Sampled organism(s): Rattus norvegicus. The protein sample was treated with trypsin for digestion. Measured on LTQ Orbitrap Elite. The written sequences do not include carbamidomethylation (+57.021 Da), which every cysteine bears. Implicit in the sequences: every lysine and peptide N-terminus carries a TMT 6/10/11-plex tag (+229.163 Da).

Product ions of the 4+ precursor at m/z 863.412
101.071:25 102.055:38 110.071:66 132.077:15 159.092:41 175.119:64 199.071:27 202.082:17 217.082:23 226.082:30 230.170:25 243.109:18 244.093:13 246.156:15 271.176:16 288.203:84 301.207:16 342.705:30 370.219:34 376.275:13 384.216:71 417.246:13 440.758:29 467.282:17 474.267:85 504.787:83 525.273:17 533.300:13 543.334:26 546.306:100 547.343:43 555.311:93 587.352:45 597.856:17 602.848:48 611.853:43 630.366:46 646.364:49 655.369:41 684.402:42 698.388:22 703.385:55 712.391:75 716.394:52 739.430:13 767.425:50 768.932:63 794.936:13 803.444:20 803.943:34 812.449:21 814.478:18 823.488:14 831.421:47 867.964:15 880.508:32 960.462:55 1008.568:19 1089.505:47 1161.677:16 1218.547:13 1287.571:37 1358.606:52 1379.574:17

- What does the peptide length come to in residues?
  It contains 28 residues.

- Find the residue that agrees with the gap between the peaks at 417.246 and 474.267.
  The separation is 57.021, consistent with glycine (G) at residue mass 57.021.

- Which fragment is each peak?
  101.071  immonium Q
102.055  immonium E
110.071  immonium H
175.119  y1+
199.071  ES-H2O internal
202.082  SN internal
217.082  ES internal
226.082  EN-H2O internal
230.170  intact tag
243.109  NQ internal
244.093  EN internal
271.176  y2-NH3+
288.203  y2+
384.216  b5++
417.246  y3+
440.758  b6++
474.267  y4+
504.787  b7++
543.334  b3+
546.306  b8-H2O++
555.311  b8++
587.352  y5+
602.848  b9-H2O++
611.853  b9++
630.366  b4+
646.364  b10-H2O++
655.369  b10++
698.388  y6-H2O+
703.385  b11-H2O++
712.391  b11++
716.394  y6+
739.430  a5+
767.425  b5+
768.932  b12++
803.444  b13-H2O++
803.943  b13-H2O++ isotope
812.449  b13++
831.421  y7+
867.964  b14-H2O++
880.508  b6+
960.462  y8+
1008.568  b7+
1089.505  y9+
1218.547  y10+
1287.571  y11-H3PO4+
1358.606  y12-H3PO4+

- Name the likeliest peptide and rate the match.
  IAESHLQTISNLSENQAS[+79.9663]EEEDELGELR
ID confidence: near certain

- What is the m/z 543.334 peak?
  Ion b3+ is the peak at m/z 543.334: the first 3 residues (IAE), charge 1+.

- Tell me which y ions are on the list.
  y1, y2, y3, y4, y5, y6, y7, y8, y9 and y10.

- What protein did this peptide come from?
  Protein phosphatase 1 regulatory subunit 1B (Ppp1r1b, Q6J4I0), residues 85 to 112 (shared; other genes: 1).

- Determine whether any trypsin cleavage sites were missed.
  It has none.